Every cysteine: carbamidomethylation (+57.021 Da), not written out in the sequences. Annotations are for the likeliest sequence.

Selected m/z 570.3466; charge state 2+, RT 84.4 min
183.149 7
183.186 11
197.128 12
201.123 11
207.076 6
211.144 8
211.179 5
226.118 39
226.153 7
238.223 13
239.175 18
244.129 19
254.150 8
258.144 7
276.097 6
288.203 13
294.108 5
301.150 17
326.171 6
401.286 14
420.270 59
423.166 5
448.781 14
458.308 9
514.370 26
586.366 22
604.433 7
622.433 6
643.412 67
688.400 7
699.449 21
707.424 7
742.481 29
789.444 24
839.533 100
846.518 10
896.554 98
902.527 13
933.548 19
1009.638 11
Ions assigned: y2 +LR (288.203), y3 +L (401.286), y4 +L (514.370), y5 +E (643.412), y6 +V (742.481), y7 +P (839.533), y7^2 (420.270), y8 +G (896.554), y8^2 (448.781), y9 +L (1009.638), b2 +[+43.0058]-SL (244.129), b3 +G (301.150), b2-18 (226.118), int. PV (197.128), int. GPV (254.150), int. PVE (326.171)
Sequences that fit:
1. [+43.0058]-SLGPVELLLR (prob. 90%)
Chemical formula: C51H90N14O15 | Error: +6.7 ppm | Bonds covered: 8 of 9 | Organism: Homo sapiens | Precursor neutral mass: 1138.679 Da

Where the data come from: Taxonomy: Homo sapiens. Recorded for this sample: strain: BT-474; material: cultured breast cancer cells; extract: full proteome, hydrophilic strong anion exchange fractionation; fraction: 5. Cleaved with trypsin. Ion dissociation was performed by HCD.